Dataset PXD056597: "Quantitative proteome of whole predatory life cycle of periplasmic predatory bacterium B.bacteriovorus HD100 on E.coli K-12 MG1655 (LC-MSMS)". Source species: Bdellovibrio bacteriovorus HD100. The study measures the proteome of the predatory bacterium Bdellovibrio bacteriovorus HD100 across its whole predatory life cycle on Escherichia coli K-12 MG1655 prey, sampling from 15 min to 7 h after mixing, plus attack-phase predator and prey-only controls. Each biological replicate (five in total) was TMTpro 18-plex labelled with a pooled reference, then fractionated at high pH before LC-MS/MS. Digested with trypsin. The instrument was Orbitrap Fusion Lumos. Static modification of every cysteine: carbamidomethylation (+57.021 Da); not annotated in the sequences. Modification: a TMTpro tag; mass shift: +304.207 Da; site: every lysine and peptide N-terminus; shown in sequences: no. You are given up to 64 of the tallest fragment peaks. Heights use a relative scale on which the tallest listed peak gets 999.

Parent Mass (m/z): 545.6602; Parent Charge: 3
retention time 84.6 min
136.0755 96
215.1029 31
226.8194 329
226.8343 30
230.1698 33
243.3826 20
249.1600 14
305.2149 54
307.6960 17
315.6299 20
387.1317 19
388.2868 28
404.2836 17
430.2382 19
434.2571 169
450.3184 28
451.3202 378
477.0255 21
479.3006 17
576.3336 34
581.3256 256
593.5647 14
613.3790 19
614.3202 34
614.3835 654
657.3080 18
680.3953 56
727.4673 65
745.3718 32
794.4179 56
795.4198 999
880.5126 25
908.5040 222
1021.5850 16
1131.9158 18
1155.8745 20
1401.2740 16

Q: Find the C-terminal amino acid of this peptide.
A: K = lysine.

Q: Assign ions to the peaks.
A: 136.0755 immonium Y; 215.1029 internal VD; 305.2149 intact tag; 307.6960 y2++; 434.2571 b1; 451.3202 y1; 581.3256 b2; 614.3835 y2; 680.3953 b3; 727.4673 y3; 795.4198 b4; 880.5126 a5; 908.5040 b5; 1021.5850 b6

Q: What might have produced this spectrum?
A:
- EFVDLIYK, near certain

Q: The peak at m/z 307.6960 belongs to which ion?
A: Ion: y2++. m/z: 307.6960. Corresponds to the last 2 residues (YK), charge 2+.